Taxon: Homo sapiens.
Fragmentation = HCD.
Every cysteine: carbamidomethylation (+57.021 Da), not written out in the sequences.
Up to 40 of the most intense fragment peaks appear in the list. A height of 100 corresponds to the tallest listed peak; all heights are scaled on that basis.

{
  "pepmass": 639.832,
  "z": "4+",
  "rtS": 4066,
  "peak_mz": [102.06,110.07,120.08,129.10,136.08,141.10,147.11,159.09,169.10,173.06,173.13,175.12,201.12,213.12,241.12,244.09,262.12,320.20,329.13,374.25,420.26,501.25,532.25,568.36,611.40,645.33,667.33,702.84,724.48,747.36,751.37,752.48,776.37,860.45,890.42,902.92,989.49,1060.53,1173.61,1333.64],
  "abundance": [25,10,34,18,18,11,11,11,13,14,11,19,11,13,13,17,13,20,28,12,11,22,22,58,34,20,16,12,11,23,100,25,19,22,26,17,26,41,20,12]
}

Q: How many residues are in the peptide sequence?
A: 23 residues long.

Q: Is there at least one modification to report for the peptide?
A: The answer is no.

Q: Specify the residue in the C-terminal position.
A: R = arginine.

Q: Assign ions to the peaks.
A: 751.37: y13++, 568.36: b5, 1060.53: y9, 329.13: internal PAC, 989.49: y8, 752.48: b7, 102.06: Imm-E, 747.36: y6, 501.25: y13+++, 860.45: y7, 1173.61: y10, 320.20: b6++, 175.12: y1, 902.92: y16++, 667.33: y11++, 169.10: internal PA, 374.25: y3, 702.84: y12++, 1333.64: y11, 724.48: a7, 420.26: b8++, 141.10: internal PA-CO, 173.13: internal LS-CO, 201.12: internal LS

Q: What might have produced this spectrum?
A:
1. RIIANALSSEPACLAEIEEDKAR - confident, 99%

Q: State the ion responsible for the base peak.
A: The signal at m/z 751.37 is annotated y13++: the last 13 residues (PACLAEIEEDKAR), charge 2+.

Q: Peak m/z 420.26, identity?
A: The peak at m/z 420.26 is b8++: the first 8 residues (RIIANALS), charge 2+.

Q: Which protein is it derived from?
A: DNA-dependent protein kinase catalytic subunit (PRKDC, P78527), residues 3335 to 3357.